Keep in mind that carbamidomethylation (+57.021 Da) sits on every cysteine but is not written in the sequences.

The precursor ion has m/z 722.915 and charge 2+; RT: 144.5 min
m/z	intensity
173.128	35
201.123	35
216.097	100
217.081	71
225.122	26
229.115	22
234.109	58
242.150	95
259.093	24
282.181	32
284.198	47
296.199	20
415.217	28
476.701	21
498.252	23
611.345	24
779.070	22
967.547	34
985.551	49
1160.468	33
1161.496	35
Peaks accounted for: 234.11 = y2 +QS | 201.12 = b2 +LS | 415.22 = b4 +VD | 985.55 = b10 | 216.10 = y2-H2O | 217.08 = y2-NH3 | 282.18 = b3-H2O | 611.35 = b6-H2O | 967.55 = b10-H2O | 173.13 = a2 | 242.15 = int(LQ) | 284.20 = int(LGL)
Proposed sequence: LSVDLTSVLGLLQS
Confidence: 0.90
Mods: none
Elemental formula: C64H113N15O22
Calculated mass: 1443.8185 Da
Bond coverage: 4 of 13
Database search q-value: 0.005
Observed mass: 1443.815 Da
Peptide ends: one end was not made by the enzyme
Order not shown by the fragments: L1-S2, V3-D4, L5-G10, Q13-S14

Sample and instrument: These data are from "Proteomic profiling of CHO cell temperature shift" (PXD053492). Organism(s): Cricetulus griseus. Sample details: strain: CHO-K1 (monoclonal antibody producing); material: cells; medium: SFM-II; treatment: temperature shift to 31 °C. Protease for the digest: trypsin. Instrument: Orbitrap Eclipse, HCD.